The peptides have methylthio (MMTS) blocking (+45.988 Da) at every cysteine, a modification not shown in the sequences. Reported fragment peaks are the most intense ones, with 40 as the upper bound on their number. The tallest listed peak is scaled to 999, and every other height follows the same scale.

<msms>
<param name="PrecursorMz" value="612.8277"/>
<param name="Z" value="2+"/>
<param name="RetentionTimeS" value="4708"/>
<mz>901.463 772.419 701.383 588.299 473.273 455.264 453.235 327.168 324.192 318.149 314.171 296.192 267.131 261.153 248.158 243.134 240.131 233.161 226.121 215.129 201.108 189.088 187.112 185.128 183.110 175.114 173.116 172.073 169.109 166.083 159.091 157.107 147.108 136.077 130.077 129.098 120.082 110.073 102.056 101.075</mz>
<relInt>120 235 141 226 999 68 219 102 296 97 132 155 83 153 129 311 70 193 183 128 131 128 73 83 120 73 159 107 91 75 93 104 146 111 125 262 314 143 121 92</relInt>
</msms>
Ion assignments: {"y_2": 248.16, "y_4": 473.27, "y_5": 588.30, "y_6": 701.38, "y_7": 772.42, "y_8": 901.46, "b_3": 324.19, "b_4": 453.24, "y_4-H2O": 455.26, "int. AI": 185.13, "int. PQ": 226.12, "int. IE": 243.13, "int. IEA": 314.17, "int. PQT": 327.17, "Imm-E": 102.06}
Best candidate: [-17.0265]-QVIEAIDPQTK
Chance of being right: 99%
Chemical formula: C54H89N13O19; Calculated mass: 1223.6398 Da; Precursor error: +0.9 ppm; Cleavages seen: 6 of 10; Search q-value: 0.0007; From protein: Sn-1 protein (LOC102602597, M1CYW5); Stretches of unproven order: Q1-I3, P8-Q9, T10-K11

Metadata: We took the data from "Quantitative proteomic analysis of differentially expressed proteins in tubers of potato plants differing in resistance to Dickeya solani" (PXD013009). The biological material was derived from Solanum tuberosum. Sample conditions: material: tuber tissue. Protease: trypsin. Instrument used: Q Exactive.